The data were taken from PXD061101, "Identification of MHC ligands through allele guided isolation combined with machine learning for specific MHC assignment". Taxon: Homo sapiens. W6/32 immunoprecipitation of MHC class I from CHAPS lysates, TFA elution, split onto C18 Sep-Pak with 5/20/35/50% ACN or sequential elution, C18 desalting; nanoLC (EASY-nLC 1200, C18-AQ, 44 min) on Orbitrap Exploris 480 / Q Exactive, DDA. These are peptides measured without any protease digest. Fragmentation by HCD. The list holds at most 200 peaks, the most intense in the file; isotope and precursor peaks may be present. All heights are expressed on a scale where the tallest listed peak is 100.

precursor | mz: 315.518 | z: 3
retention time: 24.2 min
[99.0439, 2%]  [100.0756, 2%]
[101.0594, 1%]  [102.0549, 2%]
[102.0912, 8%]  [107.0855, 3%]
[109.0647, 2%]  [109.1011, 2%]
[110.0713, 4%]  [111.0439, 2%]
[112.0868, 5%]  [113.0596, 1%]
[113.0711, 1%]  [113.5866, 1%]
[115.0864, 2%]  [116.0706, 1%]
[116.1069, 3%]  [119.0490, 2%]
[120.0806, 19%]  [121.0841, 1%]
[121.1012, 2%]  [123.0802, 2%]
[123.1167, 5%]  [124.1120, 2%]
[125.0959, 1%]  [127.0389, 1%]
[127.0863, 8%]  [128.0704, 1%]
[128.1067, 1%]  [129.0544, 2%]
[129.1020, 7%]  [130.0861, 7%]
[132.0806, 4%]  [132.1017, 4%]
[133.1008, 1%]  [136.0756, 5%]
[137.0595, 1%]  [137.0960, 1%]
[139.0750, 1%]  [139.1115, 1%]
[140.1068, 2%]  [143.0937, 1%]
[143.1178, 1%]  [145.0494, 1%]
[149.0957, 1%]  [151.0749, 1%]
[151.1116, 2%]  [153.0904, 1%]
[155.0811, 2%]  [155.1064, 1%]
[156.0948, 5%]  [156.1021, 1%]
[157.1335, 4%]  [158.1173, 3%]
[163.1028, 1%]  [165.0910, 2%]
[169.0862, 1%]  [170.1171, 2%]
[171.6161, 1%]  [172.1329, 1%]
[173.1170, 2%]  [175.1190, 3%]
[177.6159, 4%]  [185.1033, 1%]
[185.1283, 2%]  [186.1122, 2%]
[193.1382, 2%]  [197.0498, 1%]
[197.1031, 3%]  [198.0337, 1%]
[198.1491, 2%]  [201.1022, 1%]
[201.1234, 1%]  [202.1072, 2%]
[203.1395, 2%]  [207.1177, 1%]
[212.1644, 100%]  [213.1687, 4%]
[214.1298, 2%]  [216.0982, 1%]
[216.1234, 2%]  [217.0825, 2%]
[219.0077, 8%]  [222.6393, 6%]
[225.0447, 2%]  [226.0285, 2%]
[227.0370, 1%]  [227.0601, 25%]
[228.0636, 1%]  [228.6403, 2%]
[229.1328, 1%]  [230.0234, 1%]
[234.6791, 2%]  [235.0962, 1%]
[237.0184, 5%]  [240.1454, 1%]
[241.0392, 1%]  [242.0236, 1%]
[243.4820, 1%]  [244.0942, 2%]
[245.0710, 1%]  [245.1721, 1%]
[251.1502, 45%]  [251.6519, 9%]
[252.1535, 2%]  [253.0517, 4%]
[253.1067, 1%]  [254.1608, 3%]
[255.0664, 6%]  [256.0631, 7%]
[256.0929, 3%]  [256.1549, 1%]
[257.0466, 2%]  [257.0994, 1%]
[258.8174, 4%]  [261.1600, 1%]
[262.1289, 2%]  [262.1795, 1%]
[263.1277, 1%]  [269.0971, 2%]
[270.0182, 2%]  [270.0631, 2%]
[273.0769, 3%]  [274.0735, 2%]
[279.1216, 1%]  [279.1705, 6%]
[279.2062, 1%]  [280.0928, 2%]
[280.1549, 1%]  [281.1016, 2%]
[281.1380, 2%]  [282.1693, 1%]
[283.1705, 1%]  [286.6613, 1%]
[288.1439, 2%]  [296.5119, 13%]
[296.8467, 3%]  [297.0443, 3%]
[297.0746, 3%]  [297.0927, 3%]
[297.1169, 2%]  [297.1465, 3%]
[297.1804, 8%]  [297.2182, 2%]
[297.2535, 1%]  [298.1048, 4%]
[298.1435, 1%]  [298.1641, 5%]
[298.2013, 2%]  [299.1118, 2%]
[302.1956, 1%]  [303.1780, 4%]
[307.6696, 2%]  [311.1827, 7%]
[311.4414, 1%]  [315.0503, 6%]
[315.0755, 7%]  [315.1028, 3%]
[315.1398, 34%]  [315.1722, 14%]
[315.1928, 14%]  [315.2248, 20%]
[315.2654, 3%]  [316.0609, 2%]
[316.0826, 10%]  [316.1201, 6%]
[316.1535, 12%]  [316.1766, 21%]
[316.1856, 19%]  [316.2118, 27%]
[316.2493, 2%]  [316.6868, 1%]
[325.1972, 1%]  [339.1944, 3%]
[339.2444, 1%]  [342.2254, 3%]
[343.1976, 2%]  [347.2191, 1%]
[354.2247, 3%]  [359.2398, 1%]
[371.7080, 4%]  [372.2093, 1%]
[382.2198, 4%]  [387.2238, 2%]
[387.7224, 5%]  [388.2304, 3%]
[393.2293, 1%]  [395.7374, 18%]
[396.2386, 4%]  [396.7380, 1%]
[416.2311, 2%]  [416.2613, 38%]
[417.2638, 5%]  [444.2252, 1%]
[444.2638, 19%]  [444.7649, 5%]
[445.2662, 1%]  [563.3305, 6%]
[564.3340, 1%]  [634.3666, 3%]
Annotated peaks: 132.1017 y1 +L | 203.1395 y2 +A | 359.2398 y3 +R | 416.2613 y4 +G | 563.3305 y5 +F | 282.1693 y5++ | 634.3666 y6 +A | 395.7374 y7++ +R | 444.2638 y8++ +P | 296.5119 y8+++ | 155.0811 b2 +GP | 311.1827 b3 +R | 156.0948 b3++ | 382.2198 b4 +A | 371.7080 b7++ +FGR | 185.1283 y2-H2O | 387.2238 y7-NH3++ | 127.0863 a2 | 354.2247 a4 | 325.1972 int. PRA | 112.0868 imm R-NH3 | 120.0806 imm F | 121.0841 imm F isotope | 296.8467 y8+++ isotope | 372.2093 b7++ isotope | 396.2386 y7++ isotope | 396.7380 y7++ 2nd isotope | 417.2638 y4 isotope | 444.7649 y8++ isotope | 445.2662 y8++ 2nd isotope | 564.3340 y5 isotope
Putative peptide: GPRAFGRAL, confident
Modifications: none | Formula: C42H69N15O10 | Calculated mass: 943.5352 Da | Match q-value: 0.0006 | Protein: Protein PRRC2B (PRRC2B, Q5JSZ5) | Position in protein: 1197-1205 | Neutral mass: 943.532 Da | Order taken from the database: none